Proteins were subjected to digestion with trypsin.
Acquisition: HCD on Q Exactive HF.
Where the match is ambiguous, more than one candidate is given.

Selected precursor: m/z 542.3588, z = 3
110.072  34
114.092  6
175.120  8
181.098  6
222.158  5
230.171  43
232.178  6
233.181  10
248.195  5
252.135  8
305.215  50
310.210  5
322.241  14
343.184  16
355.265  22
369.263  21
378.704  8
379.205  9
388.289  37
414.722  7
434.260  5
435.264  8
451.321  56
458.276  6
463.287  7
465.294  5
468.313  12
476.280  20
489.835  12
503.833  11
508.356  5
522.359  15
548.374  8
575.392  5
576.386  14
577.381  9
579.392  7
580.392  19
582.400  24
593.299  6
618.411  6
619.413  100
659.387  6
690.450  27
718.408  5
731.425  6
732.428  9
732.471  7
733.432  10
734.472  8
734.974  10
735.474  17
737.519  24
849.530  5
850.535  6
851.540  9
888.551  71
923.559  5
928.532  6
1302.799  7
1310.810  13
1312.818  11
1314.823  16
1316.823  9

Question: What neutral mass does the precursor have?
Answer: 1624.055 Da, i.e. (m/z − 1.00728) × 3.

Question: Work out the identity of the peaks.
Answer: y1 +K(tmtpro) at 451.321, y2 +A at 522.359, y3 +P at 619.413, y3++ at 310.210, y4 +A at 690.450, y6 +PT at 888.551, b1 +(tmtpro)-K(tmtpro) at 737.519, b1++ at 369.263, b3++ +PT at 468.313, b4++ +A at 503.833, cleaved tag at 305.215

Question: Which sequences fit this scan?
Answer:
1) (tmtpro)-K(tmtpro)PTAPAK(tmtpro) (0.99)

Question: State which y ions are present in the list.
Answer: y1, y2, y3, y4 and y6.

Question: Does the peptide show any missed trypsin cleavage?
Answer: Zero missed sites.